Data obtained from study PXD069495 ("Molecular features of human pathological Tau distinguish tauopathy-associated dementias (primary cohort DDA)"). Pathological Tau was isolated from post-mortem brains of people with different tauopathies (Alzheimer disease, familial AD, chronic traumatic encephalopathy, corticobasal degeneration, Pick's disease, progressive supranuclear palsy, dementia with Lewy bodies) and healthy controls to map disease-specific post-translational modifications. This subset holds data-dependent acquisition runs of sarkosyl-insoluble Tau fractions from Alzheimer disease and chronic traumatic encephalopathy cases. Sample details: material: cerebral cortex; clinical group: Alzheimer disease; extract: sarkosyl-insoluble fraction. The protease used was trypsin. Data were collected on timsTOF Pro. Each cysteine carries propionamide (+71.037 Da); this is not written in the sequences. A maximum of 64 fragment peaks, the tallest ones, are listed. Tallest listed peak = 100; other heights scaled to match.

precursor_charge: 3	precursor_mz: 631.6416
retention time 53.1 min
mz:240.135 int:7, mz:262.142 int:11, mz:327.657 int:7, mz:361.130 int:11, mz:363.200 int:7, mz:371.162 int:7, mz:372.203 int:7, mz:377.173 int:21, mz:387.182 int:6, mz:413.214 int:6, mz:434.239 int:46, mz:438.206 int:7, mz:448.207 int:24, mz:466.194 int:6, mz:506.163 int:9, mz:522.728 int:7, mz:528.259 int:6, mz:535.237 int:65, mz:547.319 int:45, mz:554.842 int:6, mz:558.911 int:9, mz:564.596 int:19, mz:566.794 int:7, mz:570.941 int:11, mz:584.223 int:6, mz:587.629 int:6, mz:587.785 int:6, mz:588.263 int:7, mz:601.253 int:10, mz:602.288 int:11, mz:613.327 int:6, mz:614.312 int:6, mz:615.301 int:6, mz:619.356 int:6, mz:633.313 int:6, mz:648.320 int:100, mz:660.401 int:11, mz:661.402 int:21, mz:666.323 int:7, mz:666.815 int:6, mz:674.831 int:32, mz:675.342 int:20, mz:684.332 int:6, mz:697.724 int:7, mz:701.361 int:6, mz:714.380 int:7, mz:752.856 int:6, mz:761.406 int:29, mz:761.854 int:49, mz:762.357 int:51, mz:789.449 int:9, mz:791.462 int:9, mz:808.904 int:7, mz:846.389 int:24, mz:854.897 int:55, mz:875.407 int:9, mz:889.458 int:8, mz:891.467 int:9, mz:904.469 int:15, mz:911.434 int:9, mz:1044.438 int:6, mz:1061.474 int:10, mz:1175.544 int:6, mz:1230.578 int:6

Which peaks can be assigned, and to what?
262.142 y2
377.173 y3
448.207 y4
535.237 y5
648.320 y6
761.406 y7
889.458 y8
566.794 y10++
674.831 y12++
761.854 y13++
854.897 y14++
911.434 y15++
372.203 y7-H2O++
666.323 y12-NH3++
752.856 y13-H2O++
846.389 y14-NH3++
361.130 int. WC
762.357 y13++ iso1

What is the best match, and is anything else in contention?
ALWCSEDKQILSADDK, probability 99%
Likely interfering peptide: LKQQMLDQDELLASTR (3+, m/z 630.33): y3 363.200, y4 434.239, y5 547.319, y6 660.401, y7 789.449, y8 904.469